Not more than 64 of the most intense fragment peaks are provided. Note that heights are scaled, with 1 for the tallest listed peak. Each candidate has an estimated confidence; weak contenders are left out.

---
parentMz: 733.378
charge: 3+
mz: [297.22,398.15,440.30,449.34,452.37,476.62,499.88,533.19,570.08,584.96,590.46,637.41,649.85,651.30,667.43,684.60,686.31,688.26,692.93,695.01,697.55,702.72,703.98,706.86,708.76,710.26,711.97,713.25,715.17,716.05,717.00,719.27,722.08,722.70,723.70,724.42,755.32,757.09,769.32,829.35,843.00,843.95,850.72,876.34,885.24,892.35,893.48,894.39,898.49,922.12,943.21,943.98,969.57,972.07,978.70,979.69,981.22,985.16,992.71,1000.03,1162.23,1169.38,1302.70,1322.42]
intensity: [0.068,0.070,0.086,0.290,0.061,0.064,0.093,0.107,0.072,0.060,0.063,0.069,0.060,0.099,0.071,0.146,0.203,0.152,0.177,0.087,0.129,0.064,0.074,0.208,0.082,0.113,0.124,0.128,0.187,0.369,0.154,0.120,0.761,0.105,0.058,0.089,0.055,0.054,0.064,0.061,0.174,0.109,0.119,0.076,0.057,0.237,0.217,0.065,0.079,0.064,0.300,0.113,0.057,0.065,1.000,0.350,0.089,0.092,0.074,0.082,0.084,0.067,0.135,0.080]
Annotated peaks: 297.22: b3-NH3; 398.15: b4-NH3; 449.34: y8(2+); 499.88: y9(2+); 651.30: b12(2+); 686.31: y6; 757.09: b14(2+); 843.00: y15(2+); 892.35: y16(2+); 943.21: y17(2+); 969.57: y18-H2O(2+); 978.70: y18(2+)
First choice: NQATVTVVHSYTPNPAEITR (probable)
Calculated mass: 2197.1127 Da
Share of listed intensity explained: 30%
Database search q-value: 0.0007
Neutral mass: 2197.112 Da
Order not fixed by the main ion series: N1-Q2, T6-Y11, P13-N14, P15-R20

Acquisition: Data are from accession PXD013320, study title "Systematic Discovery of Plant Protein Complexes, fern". The analysed material came from Ceratopteris richardii. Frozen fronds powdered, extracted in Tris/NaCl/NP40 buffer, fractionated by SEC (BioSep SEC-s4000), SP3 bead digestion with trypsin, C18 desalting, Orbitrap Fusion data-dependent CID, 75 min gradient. The sample: run type: fraction series; material: frond extract; extract: native extract, size exclusion chromatography. Protease used: trypsin. MS/MS acquired on Orbitrap Fusion. Low-resolution MS/MS; allow 0.5 m/z on fragment masses.